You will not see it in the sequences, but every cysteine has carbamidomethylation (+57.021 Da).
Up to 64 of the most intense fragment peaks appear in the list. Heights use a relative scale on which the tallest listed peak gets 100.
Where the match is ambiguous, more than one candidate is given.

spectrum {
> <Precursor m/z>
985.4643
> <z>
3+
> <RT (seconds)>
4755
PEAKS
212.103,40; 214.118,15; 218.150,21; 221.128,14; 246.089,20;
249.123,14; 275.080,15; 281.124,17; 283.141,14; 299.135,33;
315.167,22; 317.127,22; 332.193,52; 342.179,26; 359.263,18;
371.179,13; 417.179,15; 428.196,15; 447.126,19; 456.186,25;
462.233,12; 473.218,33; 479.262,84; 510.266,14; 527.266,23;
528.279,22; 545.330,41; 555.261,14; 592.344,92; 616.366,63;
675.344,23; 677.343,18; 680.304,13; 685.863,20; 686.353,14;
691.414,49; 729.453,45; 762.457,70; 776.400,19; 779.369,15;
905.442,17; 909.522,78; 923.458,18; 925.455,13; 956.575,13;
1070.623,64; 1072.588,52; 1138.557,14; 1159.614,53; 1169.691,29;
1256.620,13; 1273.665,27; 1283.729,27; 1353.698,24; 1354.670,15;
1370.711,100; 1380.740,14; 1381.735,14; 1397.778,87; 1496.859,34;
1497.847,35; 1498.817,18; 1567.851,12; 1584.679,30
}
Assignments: 218.150 y2, 332.193 y3, 479.262 y4, 592.344 y5, 691.414 y6, 762.457 y7, 909.522 y8, 1072.588 y9, 1159.614 y10, 1273.665 y11, 1370.711 y12, 685.863 y12++, 214.118 b2, 528.279 b5, 675.344 b6, 776.400 b7, 923.458 b8, 462.233 b8++, 1138.557 b10, 1584.679 b14, 315.167 y3-NH3, 1256.620 y11-NH3, 1353.698 y12-NH3, 677.343 y12-NH3++, 510.266 b5-H2O, 905.442 b8-H2O, 212.103 int(NP), 221.128 int(FT-CO), 249.123 int(FT), 275.080 int(NC), 281.124 int(PNS-H2O), 299.135 int(PNS), 447.126 int(NCDG), 680.304 int(PNSYFA)
Rank 1: VNGKEFTFTNCDGNPNSYFAVLFNAK - secure
Mods: only the fixed ones; Error: +0.2 ppm; Share of listed intensity explained: 59%; Source protein: Sushi domain-containing protein (DPMN_100300, A0A9D4LH93); Position in protein: 441-466; Order taken from the database: V1-N2, G3-E5, T9-N10, C11-N14, A25-K26
Probably co-isolated: GVMNAVNNVNNIIAGELVK (2+, m/z 985.03): 359.263 y3, 473.218 b5, 545.330 y5, 616.366 y6, 729.453 y7, 956.575 y9, 1070.623 y10, 1169.691 y11, 1283.729 y12, 1397.778 y13

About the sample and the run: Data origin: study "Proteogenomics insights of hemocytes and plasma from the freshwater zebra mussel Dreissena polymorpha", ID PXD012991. Sample species: Dreissena polymorpha. The protein sample was treated with trypsin for digestion. Measured on Q Exactive.